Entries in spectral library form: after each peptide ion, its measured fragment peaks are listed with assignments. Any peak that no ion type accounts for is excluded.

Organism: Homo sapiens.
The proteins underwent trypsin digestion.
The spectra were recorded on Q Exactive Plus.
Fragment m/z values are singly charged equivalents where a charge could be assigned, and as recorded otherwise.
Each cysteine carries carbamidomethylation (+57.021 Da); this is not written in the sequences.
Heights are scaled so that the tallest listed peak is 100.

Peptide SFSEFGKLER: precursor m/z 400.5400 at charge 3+
    102.056	2 imm(E)
    120.081	51 imm(F)
    175.119	20 y1
    189.086	17 internal-SE-CO
    207.113	100 a2
    217.081	17 internal-SE
    235.107	8 b2
    301.684	1 y5++
    304.161	2 y2
    417.246	12 y3
    430.733	8 y7-H2O++
    439.739	4 y7++
    545.344	1 y4
    547.786	3 y9-H2O++
    556.791	5 y9++
    602.361	28 y5
    749.430	85 y6
    947.494	5 y8-H2O
    965.506	88 y8
Certainty: 99%

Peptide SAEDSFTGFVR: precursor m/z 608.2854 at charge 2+
    102.055	16 imm(E)
    120.081	20 imm(F)
    131.081	88 a2
    159.077	89 b2
    175.119	24 y1
    245.077	5 internal-ED
    274.188	7 y2
    288.119	12 b3
    403.145	9 b4
    421.256	5 y3
    478.277	46 y4
    579.325	75 y5
    726.393	44 y6
    813.421	50 y7
    928.452	100 y8
    1057.494	59 y9
Certainty: 99%

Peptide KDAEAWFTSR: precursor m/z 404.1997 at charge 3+
    102.055	3 imm(E)
    120.081	67 imm(F)
    159.091	83 imm(W)
    175.119	15 y1
    201.089	1 internal-AE
    226.119	2 b2-H2O
    244.130	4 b2
    249.123	2 b5-H2O++
    255.637	3 y4++
    262.151	17 y2
    297.158	2 b3-H2O
    315.166	11 b3
    340.163	8 y5-NH3++
    345.185	2 y3-H2O
    363.198	78 y3
    387.148	3 internal-DAEA
    426.196	2 b4-H2O
    444.207	5 b4
    487.247	3 a5
    492.254	15 y4-H2O
    497.233	3 b5-H2O
    510.267	100 y4
    515.245	35 b5
    673.332	5 a6
    701.324	21 b6
Certainty: 99%